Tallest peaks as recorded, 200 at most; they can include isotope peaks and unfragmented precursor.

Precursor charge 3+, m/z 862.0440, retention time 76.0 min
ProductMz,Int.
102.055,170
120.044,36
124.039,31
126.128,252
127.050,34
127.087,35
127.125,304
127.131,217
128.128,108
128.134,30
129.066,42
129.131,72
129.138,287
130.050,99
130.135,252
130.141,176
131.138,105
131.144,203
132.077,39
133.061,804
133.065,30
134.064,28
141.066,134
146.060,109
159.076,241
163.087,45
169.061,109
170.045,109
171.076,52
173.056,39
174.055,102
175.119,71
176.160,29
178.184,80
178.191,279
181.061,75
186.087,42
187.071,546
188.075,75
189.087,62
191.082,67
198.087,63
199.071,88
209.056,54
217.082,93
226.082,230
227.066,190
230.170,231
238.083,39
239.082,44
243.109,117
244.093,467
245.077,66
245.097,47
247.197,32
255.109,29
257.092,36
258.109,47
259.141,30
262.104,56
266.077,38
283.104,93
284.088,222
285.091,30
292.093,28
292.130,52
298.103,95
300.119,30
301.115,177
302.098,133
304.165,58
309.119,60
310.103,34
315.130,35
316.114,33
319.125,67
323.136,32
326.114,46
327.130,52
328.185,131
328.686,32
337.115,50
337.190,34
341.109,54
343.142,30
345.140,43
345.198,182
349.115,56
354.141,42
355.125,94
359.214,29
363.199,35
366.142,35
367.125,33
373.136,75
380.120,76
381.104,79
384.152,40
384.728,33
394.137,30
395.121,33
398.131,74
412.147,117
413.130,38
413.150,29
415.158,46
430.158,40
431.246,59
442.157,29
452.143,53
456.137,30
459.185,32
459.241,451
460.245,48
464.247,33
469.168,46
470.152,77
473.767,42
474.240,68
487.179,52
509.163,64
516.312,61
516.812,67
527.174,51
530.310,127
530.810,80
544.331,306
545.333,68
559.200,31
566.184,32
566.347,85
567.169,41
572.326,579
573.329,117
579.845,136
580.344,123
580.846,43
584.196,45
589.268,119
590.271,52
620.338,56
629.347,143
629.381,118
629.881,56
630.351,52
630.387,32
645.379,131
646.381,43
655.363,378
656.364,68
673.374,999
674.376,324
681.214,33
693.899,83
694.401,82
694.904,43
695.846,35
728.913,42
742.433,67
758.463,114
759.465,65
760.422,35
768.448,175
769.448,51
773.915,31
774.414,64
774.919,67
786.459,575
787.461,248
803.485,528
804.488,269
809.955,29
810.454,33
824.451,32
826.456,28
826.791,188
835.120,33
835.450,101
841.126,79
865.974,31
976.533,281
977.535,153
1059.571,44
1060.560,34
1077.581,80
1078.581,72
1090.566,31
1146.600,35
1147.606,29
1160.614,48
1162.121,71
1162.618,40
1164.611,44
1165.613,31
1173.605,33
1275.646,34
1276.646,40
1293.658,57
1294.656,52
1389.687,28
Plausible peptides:
  (+229.16)-DNLTLW(+3.99)TSENQGDEGDAGEGEN | highly likely
PTMs: a TMT 6/10/11-plex tag on the N-terminus and oxidation to kynurenine on W6; Explained intensity: 60%; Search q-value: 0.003; Source protein: 14-3-3 protein beta/alpha (YWHAB, P31946); Neutral mass: 2583.110 Da
Peak labels:
102.055 immonium E
126.128 reporter
127.125 reporter
127.131 reporter
128.128 reporter
128.134 reporter
129.066 internal AG
129.131 reporter
129.138 reporter
130.135 reporter
130.141 reporter
131.138 reporter
131.144 reporter
133.061 y1
134.064 y1 M+1
159.076 internal EG-CO
169.061 internal EG-H2O
171.076 internal TS-H2O
173.056 internal GD
186.087 internal QG
187.071 internal EG
188.075 internal EG M+1
189.087 internal TS
199.071 internal SE-H2O
217.082 internal SE
230.170 tag ion
243.109 internal NQ
244.093 y2-H2O
245.077 y2-NH3
245.097 y2-H2O M+1
258.109 internal AGE
262.104 y2
292.130 internal W(+3.99)T
298.103 internal EGE-H2O
301.115 y3-H2O
302.098 y3-NH3
304.165 internal LW(+3.99)
315.130 internal AGEG
316.114 internal EGE
319.125 y3
345.198 b1
373.136 internal EGDA
415.158 internal NQGD
430.158 y4-H2O
431.246 a2
459.185 internal SENQ
459.241 b2
460.245 b2 M+1
487.179 y5-H2O
544.331 a3
545.333 a3 M+1
559.200 y6-NH3
572.326 b3
573.329 b3 M+1
645.379 a4
646.381 a4 M+1
655.363 b4-H2O
656.364 b4-H2O M+1
673.374 b4
674.376 b4 M+1
758.463 a5
759.465 a5 M+1
768.448 b5-H2O
769.448 b5-H2O M+1
786.459 b5
787.461 b5 M+1
976.533 b6
977.535 b6 M+1
1059.571 b7-H2O
1060.560 b7-NH3
1077.581 b7
1078.581 b7 M+1
1146.600 b8-H2O
1147.606 b8-H2O M+1
1164.611 b8
1165.613 b8 M+1
1275.646 b9-H2O
1276.646 b9-H2O M+1
1293.658 b9
1294.656 b9 M+1
1389.687 b10-H2O

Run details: This sample is of Homo sapiens origin. Protease: trypsin. Instrument used: Q Exactive. Fragmentation used: HCD.